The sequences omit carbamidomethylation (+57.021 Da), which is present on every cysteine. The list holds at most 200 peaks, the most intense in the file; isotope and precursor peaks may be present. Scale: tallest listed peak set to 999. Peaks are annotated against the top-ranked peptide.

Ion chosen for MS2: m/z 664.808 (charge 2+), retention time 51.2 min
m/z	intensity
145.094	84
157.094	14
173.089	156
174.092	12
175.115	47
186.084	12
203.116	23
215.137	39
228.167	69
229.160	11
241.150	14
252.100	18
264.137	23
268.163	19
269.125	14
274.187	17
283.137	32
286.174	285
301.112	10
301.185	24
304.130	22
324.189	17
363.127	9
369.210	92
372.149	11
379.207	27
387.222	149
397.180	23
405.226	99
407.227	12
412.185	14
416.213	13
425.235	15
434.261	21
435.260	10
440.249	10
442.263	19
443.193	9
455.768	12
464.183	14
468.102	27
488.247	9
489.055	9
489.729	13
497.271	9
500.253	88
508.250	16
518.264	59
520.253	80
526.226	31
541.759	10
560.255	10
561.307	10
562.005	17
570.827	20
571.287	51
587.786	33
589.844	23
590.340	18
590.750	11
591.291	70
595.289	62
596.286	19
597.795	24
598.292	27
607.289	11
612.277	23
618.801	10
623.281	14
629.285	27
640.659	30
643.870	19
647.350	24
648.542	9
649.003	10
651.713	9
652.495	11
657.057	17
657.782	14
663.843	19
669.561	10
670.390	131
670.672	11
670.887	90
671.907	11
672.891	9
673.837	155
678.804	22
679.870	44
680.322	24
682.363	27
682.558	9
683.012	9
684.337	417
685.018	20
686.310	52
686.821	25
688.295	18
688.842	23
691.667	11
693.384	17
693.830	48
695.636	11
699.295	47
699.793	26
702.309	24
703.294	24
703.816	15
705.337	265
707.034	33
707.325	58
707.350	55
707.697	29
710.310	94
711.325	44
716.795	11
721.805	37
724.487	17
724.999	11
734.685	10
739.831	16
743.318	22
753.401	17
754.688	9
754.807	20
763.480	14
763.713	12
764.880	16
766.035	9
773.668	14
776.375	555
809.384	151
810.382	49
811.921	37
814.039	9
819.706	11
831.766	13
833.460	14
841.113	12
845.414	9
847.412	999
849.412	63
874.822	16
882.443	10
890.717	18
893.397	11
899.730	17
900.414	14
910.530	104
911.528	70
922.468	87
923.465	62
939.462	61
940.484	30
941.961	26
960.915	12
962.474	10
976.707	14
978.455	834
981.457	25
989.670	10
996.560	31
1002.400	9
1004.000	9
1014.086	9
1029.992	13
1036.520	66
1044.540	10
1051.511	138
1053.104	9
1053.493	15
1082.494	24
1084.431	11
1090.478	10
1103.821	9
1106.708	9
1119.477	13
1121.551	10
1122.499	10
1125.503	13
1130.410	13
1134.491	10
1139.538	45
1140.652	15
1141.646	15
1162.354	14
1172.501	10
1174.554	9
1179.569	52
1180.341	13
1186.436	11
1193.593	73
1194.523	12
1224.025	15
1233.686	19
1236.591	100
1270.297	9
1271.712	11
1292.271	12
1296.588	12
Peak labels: y6+ 682.363, y7+ 753.401, y8+ 882.443, y9+ 939.462, y10+ 1036.520, y11-H2O++ 591.291
Suggested sequence: EYPGEAAFYGPK (0.90)
Formula: C63H85N13O19
Monoisotopic mass: 1327.6085 Da
Bond coverage: 5 of 11
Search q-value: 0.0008
Source protein: Threonine--tRNA ligase (thrS, A0A1R4A8V7)
Taxon: Cuniculiplasma divulgatum
Neutral mass: 1327.601 Da

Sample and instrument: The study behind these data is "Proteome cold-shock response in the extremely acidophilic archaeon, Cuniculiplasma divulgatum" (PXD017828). The sample comes from Cuniculiplasma divulgatum. Cells bead-beaten in ammonium bicarbonate with protease inhibitors; RapiGest denaturation, DTT/iodoacetamide, overnight trypsin digestion; glycophosphorylase B standard spiked; nanoACQUITY UPLC with SYNAPT G2-Si label-free quantification. Sample details: strain: S5 (JCM 30642T); material: cells; medium: modified DSMZ medium 88. Protein digestion was performed with trypsin.